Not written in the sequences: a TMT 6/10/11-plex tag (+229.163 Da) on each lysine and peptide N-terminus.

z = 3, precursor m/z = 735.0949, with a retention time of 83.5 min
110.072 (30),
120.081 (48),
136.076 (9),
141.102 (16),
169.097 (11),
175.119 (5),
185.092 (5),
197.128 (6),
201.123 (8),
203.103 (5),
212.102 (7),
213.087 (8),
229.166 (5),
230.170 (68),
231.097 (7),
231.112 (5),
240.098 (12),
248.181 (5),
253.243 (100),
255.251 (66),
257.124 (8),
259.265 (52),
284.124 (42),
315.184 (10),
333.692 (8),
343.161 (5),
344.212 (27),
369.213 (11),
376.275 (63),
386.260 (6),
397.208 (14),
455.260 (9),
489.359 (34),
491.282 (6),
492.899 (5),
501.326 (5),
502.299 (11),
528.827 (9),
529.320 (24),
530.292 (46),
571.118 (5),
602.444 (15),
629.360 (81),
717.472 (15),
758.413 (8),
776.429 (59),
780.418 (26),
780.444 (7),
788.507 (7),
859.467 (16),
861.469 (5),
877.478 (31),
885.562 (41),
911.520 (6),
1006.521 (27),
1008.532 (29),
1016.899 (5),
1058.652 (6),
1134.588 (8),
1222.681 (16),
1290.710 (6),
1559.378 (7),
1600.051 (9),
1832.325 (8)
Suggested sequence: NWVFTEQALPADLIK (strong)
Calculated mass: 2202.2454 Da; Precursor mass error: +7.9 ppm; Share of listed intensity explained: 56%; Bonds covered: 13 of 14; Measured neutral mass: 2202.263 Da; Residues whose order the peaks leave open: A8-L9
Fragment ions:
110.072 (30) (unassigned),
120.081 (48) (imm F),
136.076 (9) (unassigned),
141.102 (16) (internal PA-28),
169.097 (11) (internal PA),
175.119 (5) (unassigned),
185.092 (5) (unassigned),
197.128 (6) (unassigned),
201.123 (8) (unassigned),
203.103 (5) (internal TE-28),
212.102 (7) (unassigned),
213.087 (8) (internal TE-18),
229.166 (5) (unassigned),
230.170 (68) (intact tag),
231.097 (7) (internal TE),
231.112 (5) (unassigned),
240.098 (12) (unassigned),
248.181 (5) (unassigned),
253.243 (100) (unassigned),
255.251 (66) (unassigned),
257.124 (8) (unassigned),
259.265 (52) (unassigned),
284.124 (42) (internal PAD),
315.184 (10) (unassigned),
333.692 (8) (unassigned),
343.161 (5) (unassigned),
344.212 (27) (b1),
369.213 (11) (unassigned),
376.275 (63) (y1),
386.260 (6) (unassigned),
397.208 (14) (internal LPAD),
455.260 (9) (unassigned),
489.359 (34) (y2),
491.282 (6) (unassigned),
492.899 (5) (unassigned),
501.326 (5) (unassigned),
502.299 (11) (a2),
528.827 (9) (unassigned),
529.320 (24) (unassigned),
530.292 (46) (b2),
571.118 (5) (unassigned),
602.444 (15) (y3),
629.360 (81) (b3),
717.472 (15) (y4),
758.413 (8) (b4-18),
776.429 (59) (b4),
780.418 (26) (unassigned),
780.444 (7) (unassigned),
788.507 (7) (y5),
859.467 (16) (b5-18),
861.469 (5) (unassigned),
877.478 (31) (b5),
885.562 (41) (y6),
911.520 (6) (unassigned),
1006.521 (27) (b6),
1008.532 (29) (unassigned),
1016.899 (5) (unassigned),
1058.652 (6) (unassigned),
1134.588 (8) (b7),
1222.681 (16) (unassigned),
1290.710 (6) (unassigned),
1559.378 (7) (unassigned),
1600.051 (9) (unassigned),
1832.325 (8) (unassigned)

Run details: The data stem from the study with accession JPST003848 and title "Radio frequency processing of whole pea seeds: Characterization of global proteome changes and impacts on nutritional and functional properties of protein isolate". The biological material was derived from Lathyrus oleraceus subsp. oleraceus. Experimental condition: material: seed protein isolate. Digestion of the proteins employed trypsin. Spectrometer: Q Exactive.